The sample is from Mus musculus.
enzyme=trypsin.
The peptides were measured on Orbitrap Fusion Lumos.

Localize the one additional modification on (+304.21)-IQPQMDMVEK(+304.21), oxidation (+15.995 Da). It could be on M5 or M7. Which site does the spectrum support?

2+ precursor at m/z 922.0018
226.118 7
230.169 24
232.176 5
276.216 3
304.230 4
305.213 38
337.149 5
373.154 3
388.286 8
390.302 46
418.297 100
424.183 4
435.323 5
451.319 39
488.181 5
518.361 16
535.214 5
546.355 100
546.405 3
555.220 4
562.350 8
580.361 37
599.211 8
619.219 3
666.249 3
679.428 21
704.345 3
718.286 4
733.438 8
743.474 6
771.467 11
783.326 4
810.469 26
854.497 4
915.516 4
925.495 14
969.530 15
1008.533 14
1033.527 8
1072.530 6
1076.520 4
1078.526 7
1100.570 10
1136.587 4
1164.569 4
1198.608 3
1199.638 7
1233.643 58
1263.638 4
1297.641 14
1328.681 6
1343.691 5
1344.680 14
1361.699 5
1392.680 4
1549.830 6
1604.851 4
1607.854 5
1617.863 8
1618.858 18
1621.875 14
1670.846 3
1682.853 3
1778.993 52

When tested against y4 at 810.469, y5 at 925.495 and b6 at 1033.527, the placement at M5 holds and the placement at M7 does not. The peptide is (+304.21)-IQPQM(+15.99)DMVEK(+304.21); the site is M5.

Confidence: secure, 99%
Labelled peaks: 226.118 internal-QP, 305.213 intact tag, 373.154 internal-PQM(+15.99), 390.302 a1, 418.297 b1, 451.319 y1, 488.181 internal-PQM(+15.99)D, 518.361 a2, 546.355 b2, 562.350 y2-H2O, 580.361 y2, 619.219 internal-PQM(+15.99)DM, 679.428 y3, 704.345 y9-H2O²⁺, 718.286 internal-PQM(+15.99)DMV, 743.474 a4, 771.467 b4, 810.469 y4, 854.497 b5-CH4SO, 925.495 y5, 969.530 b6-CH4SO, 1008.533 y6-CH4SO, 1033.527 b6, 1072.530 y6, 1100.570 b7-CH4SO, 1136.587 y7-CH4SO, 1164.569 b7, 1199.638 b8-CH4SO, 1233.643 y8-CH4SO, 1263.638 b8, 1297.641 y8, 1328.681 b9-CH4SO, 1361.699 y9-CH4SO, 1392.680 b9